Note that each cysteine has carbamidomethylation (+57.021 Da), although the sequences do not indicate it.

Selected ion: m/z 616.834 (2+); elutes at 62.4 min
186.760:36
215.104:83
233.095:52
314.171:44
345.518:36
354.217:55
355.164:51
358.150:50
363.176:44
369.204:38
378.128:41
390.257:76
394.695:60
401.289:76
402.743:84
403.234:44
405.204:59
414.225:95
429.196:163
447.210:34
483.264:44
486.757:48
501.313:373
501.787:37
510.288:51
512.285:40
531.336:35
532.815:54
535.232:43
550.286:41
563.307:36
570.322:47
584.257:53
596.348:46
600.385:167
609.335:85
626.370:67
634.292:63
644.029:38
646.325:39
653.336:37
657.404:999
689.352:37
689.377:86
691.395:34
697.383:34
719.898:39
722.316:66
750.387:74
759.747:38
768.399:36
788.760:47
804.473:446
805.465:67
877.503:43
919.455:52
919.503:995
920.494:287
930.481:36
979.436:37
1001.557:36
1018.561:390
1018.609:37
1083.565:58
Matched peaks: y6+ = 657.404; y8+ = 919.503; y7+ = 804.473; y9+ = 1018.561; y4+ = 501.313; y5+ = 600.385; b4+ = 429.196; y7++ = 402.743; b2+ = 215.104; b3+ = 314.171; y9-NH3+ = 1001.557
Top candidate: DVVDFGVNLVR
Confidence: 0.99
Lower-ranked matches: none
Formula: C55H89N15O17
Calculated monoisotopic mass: 1231.6561 Da
Bond coverage: 6 of 10
Precursor neutral mass: 1231.653 Da
Termini: one end was not made by the enzyme

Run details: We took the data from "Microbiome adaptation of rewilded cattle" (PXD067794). Sample species: Bos taurus. Recorded for this sample: material: feces; setting: rewilded free-ranging herd, forest and coastal foraging; extract: microbial cell protein, in-gel tryptic digest. The protease used was trypsin. Note that the instrument was timsTOF Pro.